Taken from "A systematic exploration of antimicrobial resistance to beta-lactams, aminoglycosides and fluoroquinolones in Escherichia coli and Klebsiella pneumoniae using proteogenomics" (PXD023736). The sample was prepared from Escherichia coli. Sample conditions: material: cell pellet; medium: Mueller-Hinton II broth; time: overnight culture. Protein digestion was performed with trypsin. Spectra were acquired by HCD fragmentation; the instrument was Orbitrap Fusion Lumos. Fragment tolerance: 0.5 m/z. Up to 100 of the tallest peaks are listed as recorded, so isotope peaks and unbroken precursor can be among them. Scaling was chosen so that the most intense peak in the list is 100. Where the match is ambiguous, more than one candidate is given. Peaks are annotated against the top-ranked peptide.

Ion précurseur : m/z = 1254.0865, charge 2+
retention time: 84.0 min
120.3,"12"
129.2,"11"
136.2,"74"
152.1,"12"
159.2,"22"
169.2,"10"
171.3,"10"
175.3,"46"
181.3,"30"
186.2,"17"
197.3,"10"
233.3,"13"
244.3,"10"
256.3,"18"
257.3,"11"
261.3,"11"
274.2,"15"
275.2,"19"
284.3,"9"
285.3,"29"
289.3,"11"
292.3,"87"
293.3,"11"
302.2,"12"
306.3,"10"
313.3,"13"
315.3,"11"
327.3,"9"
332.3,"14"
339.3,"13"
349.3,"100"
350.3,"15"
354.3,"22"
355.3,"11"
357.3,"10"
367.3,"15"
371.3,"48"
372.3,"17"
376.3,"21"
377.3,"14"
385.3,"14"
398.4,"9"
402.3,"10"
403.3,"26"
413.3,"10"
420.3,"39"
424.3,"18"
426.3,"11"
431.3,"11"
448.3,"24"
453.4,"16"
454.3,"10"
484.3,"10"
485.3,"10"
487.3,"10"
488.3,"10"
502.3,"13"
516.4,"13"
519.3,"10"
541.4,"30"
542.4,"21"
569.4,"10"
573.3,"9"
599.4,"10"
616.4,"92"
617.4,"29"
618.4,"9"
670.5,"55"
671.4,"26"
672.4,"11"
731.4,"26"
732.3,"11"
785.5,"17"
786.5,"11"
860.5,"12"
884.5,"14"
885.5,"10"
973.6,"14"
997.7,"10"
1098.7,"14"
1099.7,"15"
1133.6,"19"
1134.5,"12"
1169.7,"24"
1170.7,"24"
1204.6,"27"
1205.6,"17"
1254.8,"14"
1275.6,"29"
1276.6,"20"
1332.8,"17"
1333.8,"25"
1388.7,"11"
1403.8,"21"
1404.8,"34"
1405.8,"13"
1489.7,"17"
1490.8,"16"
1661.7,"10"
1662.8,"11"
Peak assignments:
175.3,y1 +R
306.3,y2 +M
453.4,y3 +F
616.4,y4 +Y
731.4,y5 +D
860.5,y6 +E
973.6,y7 +L
1133.6,y8 +C(cam)
1204.6,y9 +A
1275.6,y10 +A
1388.7,y11 +L
1489.7,y12 +T
1661.7,y14 +GD
292.3,b2 +YQ
349.3,b3 +G
448.3,b4 +V
599.4,y4-NH3
274.2,b2-H2O
275.2,b2-NH3
332.3,b3-NH3
431.3,b4-NH3
420.3,a4
519.3,a5
120.3,Imm-F
350.3,b3 iso1
617.4,y4 iso1
732.3,y5 iso1
1134.5,y8 iso1
1205.6,y9 iso1
1276.6,y10 iso1
1490.8,y12 iso1
1662.8,y14 iso1
Ranking:
1. YQGVVGLEGDTLAAC(cam)LEDYFMR, probability 0.99
Modified residues: carbamidomethylation on C15
Bond coverage: 16 of 21
From protein: 33 kDa chaperonin (hslO, P0A6Y7)
Location: 125-146
Species: Escherichia coli
Residues whose order the peaks leave open: Y1-Q2, V5-E8, G9-D10